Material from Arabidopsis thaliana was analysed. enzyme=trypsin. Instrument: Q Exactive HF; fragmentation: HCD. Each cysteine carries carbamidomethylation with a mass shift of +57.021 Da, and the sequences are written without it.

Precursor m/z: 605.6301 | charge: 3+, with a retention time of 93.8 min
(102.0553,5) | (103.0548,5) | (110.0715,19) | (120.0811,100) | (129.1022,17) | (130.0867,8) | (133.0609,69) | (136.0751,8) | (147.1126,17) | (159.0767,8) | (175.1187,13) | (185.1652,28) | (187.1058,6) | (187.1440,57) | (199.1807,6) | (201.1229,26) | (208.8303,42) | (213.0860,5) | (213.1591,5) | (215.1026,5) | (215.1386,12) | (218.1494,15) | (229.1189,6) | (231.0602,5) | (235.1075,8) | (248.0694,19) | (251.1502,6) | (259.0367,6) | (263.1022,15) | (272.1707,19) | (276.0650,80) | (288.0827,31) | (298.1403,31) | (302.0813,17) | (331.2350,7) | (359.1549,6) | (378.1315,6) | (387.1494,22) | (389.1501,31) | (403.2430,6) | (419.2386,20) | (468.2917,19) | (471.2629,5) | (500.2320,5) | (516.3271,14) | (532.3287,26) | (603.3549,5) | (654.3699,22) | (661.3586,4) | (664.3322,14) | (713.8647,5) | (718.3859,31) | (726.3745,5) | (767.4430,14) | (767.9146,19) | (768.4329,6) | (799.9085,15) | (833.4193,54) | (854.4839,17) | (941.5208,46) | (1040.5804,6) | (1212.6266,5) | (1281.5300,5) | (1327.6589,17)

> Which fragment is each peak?
276.0650 [b2] | 941.5208 [y8] | 288.0827 [int(DGD)] | 389.1501 [b3] | 201.1229 [y2-NH3] | 654.3699 [y5] | 387.1494 [int(VDGD)] | 419.2386 [y7-NH3++] | 110.0715 [imm(H)] | 468.2917 [y4] | 248.0694 [a2] | 147.1126 [y1] | 129.1022 [y1-H2O] | 1327.6589 [y12] | 854.4839 [y7] | 218.1494 [y2] | 767.4430 [y6] | 664.3322 [y12++] | 130.0867 [y1-NH3] | 331.2350 [y3] | 1040.5804 [y9] | 359.1549 [int(GDVS)] | 713.8647 [y13++] | 1212.6266 [y11] | 471.2629 [y8++]

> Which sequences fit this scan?
1. DCLVDGDVSSLWHIAK (very strong, 99%)

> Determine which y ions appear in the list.
y1, y2, y3, y4, y5, y6, y7, y8, y9, y11, y12 and y13.

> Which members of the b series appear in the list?
b2 and b3.

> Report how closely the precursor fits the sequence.
The expected m/z is 605.6296, making the error +0.9 ppm.